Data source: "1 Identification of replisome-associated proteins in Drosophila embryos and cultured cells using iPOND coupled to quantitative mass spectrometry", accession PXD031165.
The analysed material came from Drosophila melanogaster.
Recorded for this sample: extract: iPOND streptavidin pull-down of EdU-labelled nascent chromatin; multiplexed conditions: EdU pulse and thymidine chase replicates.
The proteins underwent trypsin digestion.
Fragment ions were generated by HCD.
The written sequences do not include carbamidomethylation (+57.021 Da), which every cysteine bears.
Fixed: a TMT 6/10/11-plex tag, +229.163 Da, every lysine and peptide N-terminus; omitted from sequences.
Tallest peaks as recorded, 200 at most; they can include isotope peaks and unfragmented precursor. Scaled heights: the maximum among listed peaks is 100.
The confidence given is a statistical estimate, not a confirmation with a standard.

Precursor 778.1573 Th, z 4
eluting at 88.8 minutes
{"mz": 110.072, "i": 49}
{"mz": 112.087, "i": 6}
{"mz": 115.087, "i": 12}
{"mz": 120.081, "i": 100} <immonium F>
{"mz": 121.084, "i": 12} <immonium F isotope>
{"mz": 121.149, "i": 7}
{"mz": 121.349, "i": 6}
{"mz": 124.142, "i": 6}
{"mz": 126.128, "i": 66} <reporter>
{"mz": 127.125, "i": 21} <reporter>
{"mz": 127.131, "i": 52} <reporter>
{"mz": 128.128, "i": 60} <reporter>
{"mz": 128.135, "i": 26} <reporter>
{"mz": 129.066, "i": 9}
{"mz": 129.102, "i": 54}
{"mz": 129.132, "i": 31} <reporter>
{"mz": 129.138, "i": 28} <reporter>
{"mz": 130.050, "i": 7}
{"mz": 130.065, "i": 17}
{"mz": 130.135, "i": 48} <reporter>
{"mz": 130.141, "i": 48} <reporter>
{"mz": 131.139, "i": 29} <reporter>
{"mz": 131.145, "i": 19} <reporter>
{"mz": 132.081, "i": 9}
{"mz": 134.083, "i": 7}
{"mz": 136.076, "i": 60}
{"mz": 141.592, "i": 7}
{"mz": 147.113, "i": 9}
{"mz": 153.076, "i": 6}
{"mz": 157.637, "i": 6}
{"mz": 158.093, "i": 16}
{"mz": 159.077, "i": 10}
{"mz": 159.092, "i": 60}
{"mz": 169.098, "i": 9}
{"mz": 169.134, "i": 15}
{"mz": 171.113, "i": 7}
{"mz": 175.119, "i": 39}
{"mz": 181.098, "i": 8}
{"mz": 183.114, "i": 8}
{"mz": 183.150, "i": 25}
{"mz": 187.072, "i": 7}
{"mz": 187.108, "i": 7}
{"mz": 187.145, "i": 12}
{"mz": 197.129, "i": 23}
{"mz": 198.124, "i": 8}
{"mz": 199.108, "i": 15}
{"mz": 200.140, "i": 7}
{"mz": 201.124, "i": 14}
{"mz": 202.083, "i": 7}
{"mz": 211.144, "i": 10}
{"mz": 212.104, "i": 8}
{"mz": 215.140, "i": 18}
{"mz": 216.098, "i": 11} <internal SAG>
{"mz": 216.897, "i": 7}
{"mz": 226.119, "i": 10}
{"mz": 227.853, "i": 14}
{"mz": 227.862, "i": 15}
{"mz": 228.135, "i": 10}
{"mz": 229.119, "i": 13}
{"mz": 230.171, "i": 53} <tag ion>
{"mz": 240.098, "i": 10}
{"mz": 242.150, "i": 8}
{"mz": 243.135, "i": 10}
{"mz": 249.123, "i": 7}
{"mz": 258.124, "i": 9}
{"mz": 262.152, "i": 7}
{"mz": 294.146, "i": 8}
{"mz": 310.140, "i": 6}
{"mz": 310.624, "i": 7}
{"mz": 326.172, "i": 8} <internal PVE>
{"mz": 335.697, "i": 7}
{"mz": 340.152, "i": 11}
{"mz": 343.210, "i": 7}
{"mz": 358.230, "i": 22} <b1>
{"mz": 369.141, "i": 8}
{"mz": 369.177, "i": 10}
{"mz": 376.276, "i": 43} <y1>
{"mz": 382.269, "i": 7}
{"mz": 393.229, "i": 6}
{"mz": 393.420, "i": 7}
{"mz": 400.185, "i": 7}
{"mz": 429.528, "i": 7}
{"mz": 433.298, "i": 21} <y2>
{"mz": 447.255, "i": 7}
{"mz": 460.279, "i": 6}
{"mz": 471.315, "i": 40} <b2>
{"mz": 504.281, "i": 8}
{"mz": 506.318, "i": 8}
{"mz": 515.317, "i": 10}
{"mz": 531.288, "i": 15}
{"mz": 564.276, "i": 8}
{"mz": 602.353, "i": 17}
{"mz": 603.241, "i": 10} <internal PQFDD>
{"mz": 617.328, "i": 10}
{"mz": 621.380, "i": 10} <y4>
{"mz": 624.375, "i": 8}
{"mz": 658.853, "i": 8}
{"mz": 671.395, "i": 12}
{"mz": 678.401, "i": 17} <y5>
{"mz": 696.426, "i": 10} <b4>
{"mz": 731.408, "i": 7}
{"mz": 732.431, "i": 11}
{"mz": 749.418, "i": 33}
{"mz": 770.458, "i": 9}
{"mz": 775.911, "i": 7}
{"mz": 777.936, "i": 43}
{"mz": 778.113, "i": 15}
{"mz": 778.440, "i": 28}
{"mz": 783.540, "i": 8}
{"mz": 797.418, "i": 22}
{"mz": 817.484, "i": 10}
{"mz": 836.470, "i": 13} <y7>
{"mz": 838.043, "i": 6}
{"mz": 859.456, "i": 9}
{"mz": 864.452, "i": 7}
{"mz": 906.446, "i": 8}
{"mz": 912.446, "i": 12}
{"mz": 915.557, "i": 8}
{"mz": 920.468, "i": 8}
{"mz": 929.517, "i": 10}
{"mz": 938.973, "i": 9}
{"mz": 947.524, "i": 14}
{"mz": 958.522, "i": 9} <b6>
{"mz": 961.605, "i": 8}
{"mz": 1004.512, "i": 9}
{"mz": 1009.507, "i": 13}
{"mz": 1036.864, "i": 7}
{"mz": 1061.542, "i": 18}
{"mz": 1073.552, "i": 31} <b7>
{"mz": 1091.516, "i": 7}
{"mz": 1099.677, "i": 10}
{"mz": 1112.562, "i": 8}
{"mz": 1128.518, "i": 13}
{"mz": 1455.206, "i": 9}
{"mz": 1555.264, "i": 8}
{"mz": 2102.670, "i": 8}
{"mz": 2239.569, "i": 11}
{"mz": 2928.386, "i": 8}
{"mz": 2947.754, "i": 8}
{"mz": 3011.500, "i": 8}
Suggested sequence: QIPQFDDPVEQSLASLEFSAGSTGK
Confidence in the match: highly likely, 90%
Calculated mass: 3108.6021 Da | Protein match: Homeotic protein female sterile (fs(1)h, P13709) | Organism: Drosophila melanogaster | Precursor neutral mass: 3108.600 Da